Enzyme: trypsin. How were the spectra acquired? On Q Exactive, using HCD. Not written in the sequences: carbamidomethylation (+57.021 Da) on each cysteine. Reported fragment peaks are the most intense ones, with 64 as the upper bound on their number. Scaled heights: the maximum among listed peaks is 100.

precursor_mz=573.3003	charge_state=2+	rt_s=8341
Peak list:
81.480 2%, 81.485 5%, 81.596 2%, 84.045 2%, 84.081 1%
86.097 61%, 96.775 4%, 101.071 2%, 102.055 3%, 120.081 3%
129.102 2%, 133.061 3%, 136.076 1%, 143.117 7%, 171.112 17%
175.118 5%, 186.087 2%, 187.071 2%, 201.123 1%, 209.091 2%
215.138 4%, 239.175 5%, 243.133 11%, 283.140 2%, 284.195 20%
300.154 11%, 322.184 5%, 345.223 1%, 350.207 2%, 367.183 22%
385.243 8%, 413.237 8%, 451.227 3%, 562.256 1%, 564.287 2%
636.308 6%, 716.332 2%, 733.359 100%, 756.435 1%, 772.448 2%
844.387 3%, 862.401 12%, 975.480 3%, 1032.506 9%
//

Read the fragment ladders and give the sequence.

Precursor at m/z 573.3003 and 2+, hence neutral mass 1144.586 Da.

Take water plus a proton (19.018) as the start and read the y series from the C-terminus:
y1 175.118: +156.100 = R
y2 322.184: +147.066 = F
y3 451.227: +129.043 = E
y5 636.308: +185.081 = a gap that fits A + N, or G + Q (order open)
y6 733.359: +97.051 = P
y7 862.401: +129.042 = E
y8 975.480: +113.079 = L/I
y9 1032.506: +57.026 = G
Between the last y ion and the whole peptide (MH+): 113.09 = L/I

Series: b; read from: N-terminus; start: a proton (1.007):
b2 171.112: +170.105 = a gap that fits A + V, or G + L/I (order open)
b3 284.195: +113.083 = L/I
b4 413.237: +129.042 = E

Partial sequence: LGLEP[185.081 Da]EFR. Each L may be isoleucine.

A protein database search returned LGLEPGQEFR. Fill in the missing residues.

The gap of 185.081 is GQ, calculated 185.080.
The peptide's calculated mass is 1144.588 Da.

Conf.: confident
Interpreted peaks:
- Imm-E-H2O, 84.05
- Imm-L/I, 86.10
- Imm-Q, 101.07
- Imm-E, 102.06
- Imm-F, 120.08
- a2, 143.12
- b2, 171.11
- y1, 175.12
- internal-GQ, 186.09
- internal-LE-CO, 215.14
- internal-LE, 243.13
- internal-PGQ, 283.14
- b3, 284.20
- internal-GLE, 300.15
- y2, 322.18
- y6++, 367.18
- a4, 385.24
- b4, 413.24
- y3, 451.23
- y4-NH3, 562.26
- p-H2O++, 564.29
- y5, 636.31
- y6-NH3, 716.33
- y6, 733.36
- y7-H2O, 844.39
- y7, 862.40
- y8, 975.48
- y9, 1032.51